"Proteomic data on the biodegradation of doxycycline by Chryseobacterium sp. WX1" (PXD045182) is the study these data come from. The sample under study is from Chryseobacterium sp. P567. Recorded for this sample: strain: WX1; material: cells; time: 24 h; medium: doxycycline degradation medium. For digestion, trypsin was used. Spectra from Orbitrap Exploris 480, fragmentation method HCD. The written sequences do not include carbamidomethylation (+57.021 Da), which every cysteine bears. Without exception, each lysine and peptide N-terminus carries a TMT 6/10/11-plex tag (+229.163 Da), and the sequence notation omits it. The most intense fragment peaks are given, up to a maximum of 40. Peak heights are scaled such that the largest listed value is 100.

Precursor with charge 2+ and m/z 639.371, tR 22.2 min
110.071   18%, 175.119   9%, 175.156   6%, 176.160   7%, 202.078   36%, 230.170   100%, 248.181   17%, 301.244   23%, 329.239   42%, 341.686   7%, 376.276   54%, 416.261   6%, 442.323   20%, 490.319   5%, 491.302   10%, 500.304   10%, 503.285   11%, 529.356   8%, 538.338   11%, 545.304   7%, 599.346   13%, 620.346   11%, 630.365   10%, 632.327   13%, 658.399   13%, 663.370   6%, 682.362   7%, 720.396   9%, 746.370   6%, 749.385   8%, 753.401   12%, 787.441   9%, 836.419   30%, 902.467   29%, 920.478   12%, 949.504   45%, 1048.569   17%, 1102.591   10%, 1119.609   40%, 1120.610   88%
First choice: VLSEEDK (confidence 0.99)
Chemical formula: C50[13C]8H98N10[15N]2O19 | Monoisotopic mass: 1276.7280 Da | Intensity explained: 52% | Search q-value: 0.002 | Observed mass: 1276.727 Da | Stretches of unproven order: none
What each peak is: 230.17 (tag ion) | 301.24 (a1) | 329.24 (b1) | 376.28 (y1) | 442.32 (b2) | 491.30 (y2) | 529.36 (b3) | 620.35 (y3) | 630.37 (parent-H2O²⁺) | 658.40 (b4) | 749.39 (y4) | 787.44 (b5) | 836.42 (y5) | 902.47 (b6) | 949.50 (y6)